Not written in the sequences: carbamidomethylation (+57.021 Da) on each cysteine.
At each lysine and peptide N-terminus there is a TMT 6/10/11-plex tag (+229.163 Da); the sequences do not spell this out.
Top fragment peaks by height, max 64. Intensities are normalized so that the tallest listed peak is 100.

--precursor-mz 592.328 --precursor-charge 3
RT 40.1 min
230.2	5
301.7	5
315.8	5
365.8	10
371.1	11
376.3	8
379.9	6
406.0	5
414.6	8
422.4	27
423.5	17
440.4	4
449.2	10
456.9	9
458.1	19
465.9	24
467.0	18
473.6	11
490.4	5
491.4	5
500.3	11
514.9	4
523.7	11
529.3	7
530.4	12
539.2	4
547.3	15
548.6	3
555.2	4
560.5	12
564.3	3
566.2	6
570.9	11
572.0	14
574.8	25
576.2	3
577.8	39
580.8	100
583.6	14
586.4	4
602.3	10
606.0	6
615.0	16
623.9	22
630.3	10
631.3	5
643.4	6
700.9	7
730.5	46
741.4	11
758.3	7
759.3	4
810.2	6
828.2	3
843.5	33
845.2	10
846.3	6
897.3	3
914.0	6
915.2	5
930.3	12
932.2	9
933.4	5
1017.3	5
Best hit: ATAEQISSQT[-18.0106]GNK 0.80; else ATAEQISS[-18.0106]QTGNK 0.10
Same sequence; the site is what is uncertain.
Protein match: 2,4-dienoyl-CoA reductase [(3E)-enoyl-CoA-producing], mitochondrial (DECR1, Q16698)
Position in protein: 98-110
Neutral mass: 1773.962 Da
Annotation, assuming the first: 376.3 y1 | 490.4 y2 | 547.3 y3 | 630.3 y4 | 315.8 y4++ | 379.9 y5++ | 523.7 y8++ | 602.3 b4 | 730.5 b5 | 843.5 b6 | 422.4 b6++ | 930.3 b7 | 465.9 b7++ | 615.0 b10++ | 529.3 y3-H2O | 741.4 y5-NH3 | 456.9 b7-H2O++ | 500.3 b8-H2O++

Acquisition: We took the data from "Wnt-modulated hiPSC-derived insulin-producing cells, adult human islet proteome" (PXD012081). Organism(s): Homo sapiens. Experimental condition: run type: fraction series; material: hiPSC-derived pancreatic endocrine cells and adult pancreatic islets (mixed in TMT pool); extract: basic pH reversed-phase peptide fraction. Enzyme: trypsin. The spectra come from Orbitrap Fusion, and fragmentation was by CID. Fragment tolerance: 0.5 m/z.